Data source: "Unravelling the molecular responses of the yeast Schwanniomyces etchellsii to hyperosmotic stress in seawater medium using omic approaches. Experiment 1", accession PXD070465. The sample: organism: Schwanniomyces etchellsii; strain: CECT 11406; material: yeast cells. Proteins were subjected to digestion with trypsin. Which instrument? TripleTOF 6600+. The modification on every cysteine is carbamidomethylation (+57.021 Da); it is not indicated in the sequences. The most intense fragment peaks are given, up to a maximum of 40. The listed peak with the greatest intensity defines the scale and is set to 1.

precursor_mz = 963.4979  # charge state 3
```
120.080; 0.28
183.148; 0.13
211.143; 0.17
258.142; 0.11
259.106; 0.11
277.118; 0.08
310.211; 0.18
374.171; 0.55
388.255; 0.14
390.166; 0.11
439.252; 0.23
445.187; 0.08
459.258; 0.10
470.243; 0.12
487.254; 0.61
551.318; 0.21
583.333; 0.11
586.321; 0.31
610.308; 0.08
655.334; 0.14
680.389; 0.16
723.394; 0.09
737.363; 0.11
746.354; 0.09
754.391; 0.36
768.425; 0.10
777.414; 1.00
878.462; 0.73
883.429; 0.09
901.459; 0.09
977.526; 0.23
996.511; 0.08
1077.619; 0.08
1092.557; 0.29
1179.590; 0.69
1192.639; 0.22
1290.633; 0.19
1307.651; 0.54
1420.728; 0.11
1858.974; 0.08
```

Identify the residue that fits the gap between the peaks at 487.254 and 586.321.
They sit 99.067 apart, and that matches valine (V) (residue mass 99.068).

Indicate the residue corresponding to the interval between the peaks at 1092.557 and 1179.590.
The step is 87.033; serine (S) has residue mass 87.032 and matches it.

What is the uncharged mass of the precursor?
Applying (m/z − 1.00728) × 3 yields 2887.472 Da.

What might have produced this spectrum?
(+42.01)-SFPLVCLGNPLLDLQSDVTPEYLQK
Chance of being right: 99%
Other candidates: none close

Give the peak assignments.
F immonium (120.080), int. PL-CO (183.148), int. PL (211.143), y2-NH3 (258.142), b2-H2O (259.106), b2 (277.118), int. PLV (310.211), b3 (374.171), y3 (388.255), int. PEY (390.166), int. PLLD (439.252), int. CLGN (445.187), a4 (459.258), int. PLVC (470.243), b4 (487.254), y4 (551.318), b5 (586.321), b6 (746.354), y6 (777.414), y7 (878.462), y8 (977.526), y9 (1092.557), y10 (1179.590), y11 (1307.651), y12 (1420.728), y16 (1858.974)

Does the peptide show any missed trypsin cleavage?
Zero missed sites.

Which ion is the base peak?
Peak at m/z 777.414, assigned y6: the last 6 residues (PEYLQK), charge 1+.

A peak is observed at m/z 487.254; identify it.
Ion: b4. m/z: 487.254. Corresponds to the first 4 residues (SFPL), charge 1+.

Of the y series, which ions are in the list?
y3, y4, y6, y7, y8, y9, y10, y11, y12 and y16.